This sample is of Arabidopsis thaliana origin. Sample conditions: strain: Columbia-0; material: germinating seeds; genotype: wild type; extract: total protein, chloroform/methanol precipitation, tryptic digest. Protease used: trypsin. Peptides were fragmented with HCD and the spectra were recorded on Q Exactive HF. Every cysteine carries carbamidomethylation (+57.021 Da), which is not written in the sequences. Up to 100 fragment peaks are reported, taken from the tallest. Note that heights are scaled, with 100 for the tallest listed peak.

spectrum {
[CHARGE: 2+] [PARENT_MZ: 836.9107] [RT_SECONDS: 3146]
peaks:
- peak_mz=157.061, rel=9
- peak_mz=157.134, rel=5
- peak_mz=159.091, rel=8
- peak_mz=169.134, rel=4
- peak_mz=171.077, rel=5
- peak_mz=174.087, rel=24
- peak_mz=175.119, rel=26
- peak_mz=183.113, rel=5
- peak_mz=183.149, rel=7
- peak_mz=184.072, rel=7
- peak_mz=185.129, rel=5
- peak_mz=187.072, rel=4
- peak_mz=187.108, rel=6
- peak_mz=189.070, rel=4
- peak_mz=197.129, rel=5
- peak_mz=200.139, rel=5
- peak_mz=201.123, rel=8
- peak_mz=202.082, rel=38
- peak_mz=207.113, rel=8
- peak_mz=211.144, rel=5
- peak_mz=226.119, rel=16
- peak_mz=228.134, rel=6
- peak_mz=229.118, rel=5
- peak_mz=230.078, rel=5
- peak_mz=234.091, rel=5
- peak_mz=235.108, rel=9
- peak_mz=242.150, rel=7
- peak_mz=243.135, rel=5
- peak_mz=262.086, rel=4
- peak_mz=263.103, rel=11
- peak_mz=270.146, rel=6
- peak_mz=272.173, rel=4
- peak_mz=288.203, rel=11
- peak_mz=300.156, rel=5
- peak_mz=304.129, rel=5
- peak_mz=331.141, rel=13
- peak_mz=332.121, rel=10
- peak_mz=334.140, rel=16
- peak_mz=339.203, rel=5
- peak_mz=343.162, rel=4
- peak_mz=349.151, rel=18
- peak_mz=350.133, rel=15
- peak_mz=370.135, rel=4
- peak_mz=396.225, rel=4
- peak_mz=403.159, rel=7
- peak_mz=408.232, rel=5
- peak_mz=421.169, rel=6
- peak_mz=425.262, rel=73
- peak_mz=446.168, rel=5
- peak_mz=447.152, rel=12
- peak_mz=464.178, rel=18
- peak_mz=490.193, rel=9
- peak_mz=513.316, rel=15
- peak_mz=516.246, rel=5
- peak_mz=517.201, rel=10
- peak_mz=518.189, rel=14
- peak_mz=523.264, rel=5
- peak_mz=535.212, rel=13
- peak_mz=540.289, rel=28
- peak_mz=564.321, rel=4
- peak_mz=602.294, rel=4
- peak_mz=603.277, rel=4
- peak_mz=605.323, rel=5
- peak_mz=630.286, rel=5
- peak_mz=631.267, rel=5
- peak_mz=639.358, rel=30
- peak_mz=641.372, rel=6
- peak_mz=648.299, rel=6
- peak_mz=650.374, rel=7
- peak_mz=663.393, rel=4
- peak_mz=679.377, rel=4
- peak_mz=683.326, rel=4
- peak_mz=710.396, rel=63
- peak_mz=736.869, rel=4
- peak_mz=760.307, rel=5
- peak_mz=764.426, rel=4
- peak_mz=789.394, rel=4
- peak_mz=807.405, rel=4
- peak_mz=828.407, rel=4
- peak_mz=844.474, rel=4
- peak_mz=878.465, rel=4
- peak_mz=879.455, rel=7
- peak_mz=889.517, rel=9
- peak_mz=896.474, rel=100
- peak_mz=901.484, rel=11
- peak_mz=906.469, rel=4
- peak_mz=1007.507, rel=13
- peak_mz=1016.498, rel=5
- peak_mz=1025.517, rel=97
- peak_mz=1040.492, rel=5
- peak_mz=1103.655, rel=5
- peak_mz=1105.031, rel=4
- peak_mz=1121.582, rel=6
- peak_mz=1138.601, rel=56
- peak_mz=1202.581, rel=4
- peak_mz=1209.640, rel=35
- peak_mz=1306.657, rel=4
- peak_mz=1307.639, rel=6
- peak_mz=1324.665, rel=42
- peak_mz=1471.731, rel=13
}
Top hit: NSFDALEWAVDHLR 99%
Calculated monoisotopic mass: 1671.8005 Da
Backbone bonds with an ion: 12 of 13
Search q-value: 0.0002
Order not fixed by the main ion series: N1-S2
Peak assignments:
int(AL-CO): 157.13
imm. W: 159.09
a2+: 174.09
y1+: 175.12
b2-H2O+: 184.07
int(AL): 185.13
int(DA): 187.07
b2+: 202.08
int(SF-CO): 207.11
int(SF): 235.11
int(LE): 243.14
int(FD): 263.10
y2+: 288.20
int(DAL): 300.16
b3-H2O+: 331.14
b3-NH3+: 332.12
int(FDA): 334.14
b3+: 349.15
int(SFD): 350.13
y3-NH3+: 408.23
int(SFDA): 421.17
y3+: 425.26
b4-H2O+: 446.17
b4-NH3+: 447.15
b4+: 464.18
b5-H2O+: 517.20
b5-NH3+: 518.19
y4-NH3+: 523.26
b5+: 535.21
y4+: 540.29
y10++: 605.32
b6-H2O+: 630.29
b6-NH3+: 631.27
y5+: 639.36
b6+: 648.30
y6+: 710.40
y7-H2O+: 878.47
y7-NH3+: 879.46
y7+: 896.47
y8-H2O+: 1007.51
y8+: 1025.52
y9-NH3+: 1121.58
y9+: 1138.60
y10+: 1209.64
y11-H2O+: 1306.66
y11-NH3+: 1307.64
y11+: 1324.67
y12+: 1471.73